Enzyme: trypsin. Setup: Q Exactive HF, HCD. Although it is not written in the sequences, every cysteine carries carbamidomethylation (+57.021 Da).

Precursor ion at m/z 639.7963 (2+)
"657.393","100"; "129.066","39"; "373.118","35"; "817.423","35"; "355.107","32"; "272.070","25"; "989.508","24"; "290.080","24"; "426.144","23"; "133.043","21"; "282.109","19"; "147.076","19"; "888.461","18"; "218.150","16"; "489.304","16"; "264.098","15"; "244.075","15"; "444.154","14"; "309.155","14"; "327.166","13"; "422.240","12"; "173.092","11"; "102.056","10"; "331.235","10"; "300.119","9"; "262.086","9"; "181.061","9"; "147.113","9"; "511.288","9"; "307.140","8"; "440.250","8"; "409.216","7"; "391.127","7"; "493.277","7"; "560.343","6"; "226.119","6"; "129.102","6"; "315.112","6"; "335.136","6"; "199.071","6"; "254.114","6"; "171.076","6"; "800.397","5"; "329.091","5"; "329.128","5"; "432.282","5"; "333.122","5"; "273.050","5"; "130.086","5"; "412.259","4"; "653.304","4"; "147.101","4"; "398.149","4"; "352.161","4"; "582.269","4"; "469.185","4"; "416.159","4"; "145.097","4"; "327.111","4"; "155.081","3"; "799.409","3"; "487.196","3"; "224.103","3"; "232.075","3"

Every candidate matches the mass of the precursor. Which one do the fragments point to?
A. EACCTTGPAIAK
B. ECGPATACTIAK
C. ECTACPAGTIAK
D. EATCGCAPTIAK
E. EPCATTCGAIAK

C: ECTACPAGTIAK. b and y ion matches: 4 for A, 7 for B, 13 for C, 6 for D and 3 for E.

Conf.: very strong, 99%
Annotation: 147.113 = y_1, 218.150 = y_2, 331.235 = y_3, 432.282 = y_4, 489.304 = y_5, 560.343 = y_6, 657.393 = y_7, 817.423 = y_8, 409.216 = y_8^2+, 888.461 = y_9, 989.508 = y_10, 290.080 = b_2, 391.127 = b_3, 129.102 = y_1-18, 130.086 = y_1-17, 799.409 = y_8-18, 800.397 = y_8-17, 272.070 = b_2-18, 373.118 = b_3-18, 444.154 = b_4-18, 102.056 = a_1, 262.086 = a_2, 129.066 = int. AG, 145.097 = int. TA-28, 155.081 = int. TA-18, 173.092 = int. TA, 226.119 = int. PAG, 232.075 = int. AC, 315.112 = int. CTA-18, 327.166 = int. PAGT, 329.128 = int. ACP, 333.122 = int. CTA, 440.250 = int. PAGTI, 511.288 = int. PAGTIA, 133.043 = C(cam) immonium